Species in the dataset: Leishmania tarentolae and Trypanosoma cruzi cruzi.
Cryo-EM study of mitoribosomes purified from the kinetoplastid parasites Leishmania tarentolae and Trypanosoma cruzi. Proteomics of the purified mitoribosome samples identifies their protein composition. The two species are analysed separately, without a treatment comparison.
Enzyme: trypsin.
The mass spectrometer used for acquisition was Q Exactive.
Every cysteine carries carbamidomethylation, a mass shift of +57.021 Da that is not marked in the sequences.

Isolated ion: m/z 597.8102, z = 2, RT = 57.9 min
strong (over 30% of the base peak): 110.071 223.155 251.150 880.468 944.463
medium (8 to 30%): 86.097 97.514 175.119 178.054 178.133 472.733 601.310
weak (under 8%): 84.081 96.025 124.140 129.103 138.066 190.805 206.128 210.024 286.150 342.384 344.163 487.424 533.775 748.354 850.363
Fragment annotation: 880.468: y8-CH4SO; 223.155: a2; 251.150: b2; 110.071: Imm-H; 944.463: y8; 175.119: y1; 601.310: y5; 472.733: y8 2+; 86.097: Imm-L/I; 344.163: PVM(+15.99) internal; 748.354: y6
Candidate sequences:
1. HLPVM(+15.99)PMTPR - 85%
2. HLPVMPM(+15.99)TPR - 5%
Same sequence; the site is what is uncertain.
Calculated mass: 1193.6049 Da; Precursor mass error: +0.8 ppm; Precursor neutral mass: 1193.606 Da